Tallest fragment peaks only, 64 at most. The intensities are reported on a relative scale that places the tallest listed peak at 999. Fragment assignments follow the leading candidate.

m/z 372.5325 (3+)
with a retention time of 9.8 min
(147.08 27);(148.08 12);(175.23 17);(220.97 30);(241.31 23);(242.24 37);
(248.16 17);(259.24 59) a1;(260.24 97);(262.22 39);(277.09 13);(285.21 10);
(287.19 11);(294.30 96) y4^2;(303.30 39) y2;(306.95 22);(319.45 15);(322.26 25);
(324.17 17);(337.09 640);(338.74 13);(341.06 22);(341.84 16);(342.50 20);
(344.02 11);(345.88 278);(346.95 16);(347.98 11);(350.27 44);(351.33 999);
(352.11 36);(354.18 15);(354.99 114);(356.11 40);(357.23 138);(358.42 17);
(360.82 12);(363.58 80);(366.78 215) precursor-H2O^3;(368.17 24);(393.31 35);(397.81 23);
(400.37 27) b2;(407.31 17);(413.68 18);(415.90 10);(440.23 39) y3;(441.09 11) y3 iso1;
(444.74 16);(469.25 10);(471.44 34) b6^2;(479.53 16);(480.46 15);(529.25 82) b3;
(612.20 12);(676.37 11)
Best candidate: (+229.16)-GIEM(+15.99)HQR
Estimated probability: 0.98
Close rivals: nothing close
Modified residues: a TMT 6/10/11-plex tag on the N-terminus and oxidation on M4
Calculated monoisotopic mass: 1114.5756 Da
Precursor mass error: +0.0 ppm
Share of listed intensity explained: 16%
Bond coverage: 5 of 6
Source protein: Etoposide-induced protein 2.4 (Ei24, Q61070)
Location: 225-231
Organism: Mus musculus
Order not fixed by the main ion series: G1-I2

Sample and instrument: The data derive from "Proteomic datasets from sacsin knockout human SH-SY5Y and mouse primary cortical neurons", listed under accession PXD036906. Organism(s): Mus musculus. enzyme=trypsin. Peptides were fragmented with CID. Fragment tolerance: 0.5 m/z.